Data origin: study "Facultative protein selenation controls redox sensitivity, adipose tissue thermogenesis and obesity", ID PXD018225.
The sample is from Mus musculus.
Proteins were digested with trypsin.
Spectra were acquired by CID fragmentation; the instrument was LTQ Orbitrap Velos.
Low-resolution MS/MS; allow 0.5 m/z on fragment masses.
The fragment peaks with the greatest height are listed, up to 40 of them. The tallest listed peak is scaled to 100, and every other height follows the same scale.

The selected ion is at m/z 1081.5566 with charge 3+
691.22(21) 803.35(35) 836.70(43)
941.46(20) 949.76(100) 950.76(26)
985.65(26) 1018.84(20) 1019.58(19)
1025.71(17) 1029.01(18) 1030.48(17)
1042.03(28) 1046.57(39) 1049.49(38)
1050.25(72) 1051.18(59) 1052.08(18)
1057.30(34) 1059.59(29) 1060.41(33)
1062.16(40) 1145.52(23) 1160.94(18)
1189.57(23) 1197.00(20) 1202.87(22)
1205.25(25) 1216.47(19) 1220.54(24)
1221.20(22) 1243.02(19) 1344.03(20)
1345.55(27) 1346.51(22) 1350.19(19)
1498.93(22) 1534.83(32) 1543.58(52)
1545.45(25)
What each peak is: 691.22 [y4] | 836.70 [y10(2+)] | 949.76 [y12(2+) +PE] | 1049.49 [y14(2+) +TV] | 1220.54 [y17(2+) +LND] | 1344.03 [y19(2+) +MD] | 803.35 [b4] | 1030.48 [b6 +LN] | 1145.52 [b7 +D] | 1345.55 [b9 +TV] | 1046.57 [b13(2+)] | 1346.51 [b9 M+1]
What it could be:
1) [TMT6plex]-VC[Nethylmaleimide]MDLNDTVPEYK[TMT6plex]ETTEESVK[TMT6plex]: 0.90
PTMs: a TMT 6/10/11-plex tag on the N-terminus, N-ethylmaleimide on C2, a TMT 6/10/11-plex tag on K13 and a TMT 6/10/11-plex tag on K21 | Calculated monoisotopic mass: 3241.6343 Da | Precursor error: +4.2 ppm | Cleavages seen: 8 of 20 | Precursor neutral mass: 3241.648 Da | Stretches of unproven order: V1-C2, M3-D4, L5-N6, T8-V9, P10-E11, Y12-K13, E14-E17, E18-K21